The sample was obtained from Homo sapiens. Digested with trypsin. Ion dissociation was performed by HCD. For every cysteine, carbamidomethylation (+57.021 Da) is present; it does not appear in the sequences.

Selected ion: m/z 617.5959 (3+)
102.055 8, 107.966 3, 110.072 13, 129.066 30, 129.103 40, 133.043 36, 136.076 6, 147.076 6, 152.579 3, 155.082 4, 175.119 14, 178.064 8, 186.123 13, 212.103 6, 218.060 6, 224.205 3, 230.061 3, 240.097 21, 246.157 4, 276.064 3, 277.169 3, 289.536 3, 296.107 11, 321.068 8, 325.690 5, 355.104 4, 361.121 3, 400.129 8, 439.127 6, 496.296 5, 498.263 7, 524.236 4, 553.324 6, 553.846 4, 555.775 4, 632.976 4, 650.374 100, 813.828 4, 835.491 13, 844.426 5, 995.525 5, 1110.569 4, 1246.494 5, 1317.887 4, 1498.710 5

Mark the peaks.
y1 = 175.119, y2 = 246.157, y4 = 496.296, y5 = 553.324, y5^2 = 277.169, y6 = 650.374, y6^2 = 325.690, y8 = 835.491, y9 = 995.525, y9^2 = 498.263, y10 = 1110.569, y10^2 = 555.775, b2-H2O = 240.097, b3-H2O = 400.129, a1 = 102.055, PG internal = 155.082, GK internal = 186.123, CG internal = 218.060, N(+0.98)C internal = 276.064, CC internal = 321.068, CYN(+0.98) internal = 439.127, imm(H) = 110.072, imm(C(cam)) = 133.043, imm(Y) = 136.076

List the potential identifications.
{"EQCCYN(+0.98)CGKPGHLAR": "secure, 99%"}

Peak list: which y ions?
y1, y2, y4, y5, y6, y8, y9 and y10.

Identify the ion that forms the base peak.
The signal at m/z 650.374 corresponds to y6, namely the last 6 residues (PGHLAR), charge 1+.

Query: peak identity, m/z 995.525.
The m/z 995.525 peak is y9, meaning the last 9 residues (CGKPGHLAR), charge 1+.